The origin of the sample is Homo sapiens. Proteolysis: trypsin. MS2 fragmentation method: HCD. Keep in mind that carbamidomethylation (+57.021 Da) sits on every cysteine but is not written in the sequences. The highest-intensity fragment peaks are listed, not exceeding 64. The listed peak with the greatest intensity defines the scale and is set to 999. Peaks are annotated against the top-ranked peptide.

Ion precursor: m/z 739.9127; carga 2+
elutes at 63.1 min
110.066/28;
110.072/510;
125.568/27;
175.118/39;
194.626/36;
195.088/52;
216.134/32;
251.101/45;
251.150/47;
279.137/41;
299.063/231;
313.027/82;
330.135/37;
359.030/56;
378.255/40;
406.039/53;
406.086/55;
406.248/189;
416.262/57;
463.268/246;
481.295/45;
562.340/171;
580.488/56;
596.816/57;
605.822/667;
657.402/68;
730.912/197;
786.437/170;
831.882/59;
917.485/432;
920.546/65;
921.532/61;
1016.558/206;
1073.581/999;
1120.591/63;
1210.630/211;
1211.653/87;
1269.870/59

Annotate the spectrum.
Imm-H: 110.072
y1+: 175.118
int(HG): 195.088
int(LH): 251.150
a3+: 378.255
b3+: 406.248
y4+: 416.262
b4+: 463.268
b5+: 562.340
y11-H2O++: 596.816
y11++: 605.822
y6+: 657.402
precursor-H2O++: 730.912
y7+: 786.437
y8+: 917.485
y9+: 1016.558
y10+: 1073.581
b10+: 1120.591
y11+: 1210.630

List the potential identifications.
1) (+42.01)-LLHGVMEQLGIAR 0.99